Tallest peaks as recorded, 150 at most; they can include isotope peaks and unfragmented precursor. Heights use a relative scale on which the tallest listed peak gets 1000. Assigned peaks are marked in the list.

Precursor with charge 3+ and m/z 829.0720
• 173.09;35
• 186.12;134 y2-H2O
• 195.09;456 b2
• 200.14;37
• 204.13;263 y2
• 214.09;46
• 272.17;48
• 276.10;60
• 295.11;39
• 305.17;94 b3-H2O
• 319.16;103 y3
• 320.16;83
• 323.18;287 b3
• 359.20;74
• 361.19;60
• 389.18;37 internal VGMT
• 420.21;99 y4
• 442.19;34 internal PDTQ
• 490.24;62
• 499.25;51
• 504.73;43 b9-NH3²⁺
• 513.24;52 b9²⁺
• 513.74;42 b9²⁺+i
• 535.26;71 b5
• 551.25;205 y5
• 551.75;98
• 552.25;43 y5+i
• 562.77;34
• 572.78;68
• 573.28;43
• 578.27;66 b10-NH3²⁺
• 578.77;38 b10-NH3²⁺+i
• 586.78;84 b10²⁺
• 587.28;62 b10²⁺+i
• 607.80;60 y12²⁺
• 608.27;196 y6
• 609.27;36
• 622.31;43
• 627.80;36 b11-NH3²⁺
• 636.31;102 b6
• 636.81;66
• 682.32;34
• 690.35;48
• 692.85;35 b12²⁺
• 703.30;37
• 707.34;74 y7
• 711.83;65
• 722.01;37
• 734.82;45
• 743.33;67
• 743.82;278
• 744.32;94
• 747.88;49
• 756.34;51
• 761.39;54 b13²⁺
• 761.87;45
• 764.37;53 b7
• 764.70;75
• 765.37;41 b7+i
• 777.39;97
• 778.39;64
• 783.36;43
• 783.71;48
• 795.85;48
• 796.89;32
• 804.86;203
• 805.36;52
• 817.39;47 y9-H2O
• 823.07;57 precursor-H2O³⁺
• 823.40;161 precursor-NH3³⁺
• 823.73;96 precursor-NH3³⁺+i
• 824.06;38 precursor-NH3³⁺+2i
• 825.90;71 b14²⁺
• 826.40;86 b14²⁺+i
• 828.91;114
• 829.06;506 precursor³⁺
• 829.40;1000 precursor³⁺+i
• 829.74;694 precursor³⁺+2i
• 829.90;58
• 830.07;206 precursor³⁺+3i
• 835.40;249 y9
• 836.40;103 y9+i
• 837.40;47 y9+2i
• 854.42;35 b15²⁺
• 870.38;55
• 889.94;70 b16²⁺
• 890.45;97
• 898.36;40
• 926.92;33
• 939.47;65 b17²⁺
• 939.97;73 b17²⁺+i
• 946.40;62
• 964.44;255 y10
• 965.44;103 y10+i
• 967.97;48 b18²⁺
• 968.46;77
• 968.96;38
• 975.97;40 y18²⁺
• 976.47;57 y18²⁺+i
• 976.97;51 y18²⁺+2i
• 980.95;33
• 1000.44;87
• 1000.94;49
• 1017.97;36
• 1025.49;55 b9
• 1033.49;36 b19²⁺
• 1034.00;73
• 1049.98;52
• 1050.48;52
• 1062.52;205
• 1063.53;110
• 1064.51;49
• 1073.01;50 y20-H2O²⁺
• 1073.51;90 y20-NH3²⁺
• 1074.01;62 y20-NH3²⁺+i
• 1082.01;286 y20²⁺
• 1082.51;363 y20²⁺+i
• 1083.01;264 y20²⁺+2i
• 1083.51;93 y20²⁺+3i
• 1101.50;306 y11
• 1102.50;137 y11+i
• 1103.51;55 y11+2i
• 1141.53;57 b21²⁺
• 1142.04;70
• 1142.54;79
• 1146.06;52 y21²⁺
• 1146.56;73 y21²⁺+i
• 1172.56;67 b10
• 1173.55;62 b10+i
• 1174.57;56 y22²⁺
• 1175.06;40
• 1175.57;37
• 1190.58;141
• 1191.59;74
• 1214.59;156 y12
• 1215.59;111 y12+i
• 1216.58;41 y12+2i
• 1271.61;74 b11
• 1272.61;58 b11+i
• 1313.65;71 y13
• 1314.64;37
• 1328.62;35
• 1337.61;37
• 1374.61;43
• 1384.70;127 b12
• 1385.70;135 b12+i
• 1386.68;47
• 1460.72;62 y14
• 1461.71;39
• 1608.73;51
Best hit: HGKPDTQNFFVLHEGAVGMTDGK
Confidence: very strong, 99%
Bonds covered: 19 of 22; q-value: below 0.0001; Taxon: Paracoccus denitrificans; Precursor neutral mass: 2484.194 Da; Order not shown by the fragments: P4-D5, N8-F9, G22-K23

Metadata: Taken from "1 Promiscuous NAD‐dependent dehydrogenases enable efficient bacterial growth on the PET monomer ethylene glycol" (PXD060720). The biological source of the sample is Paracoccus denitrificans SD1. Recorded for this sample: material: cells. Proteins were cut into peptides with trypsin. Spectra were acquired by HCD fragmentation; the instrument was Orbitrap Exploris 480.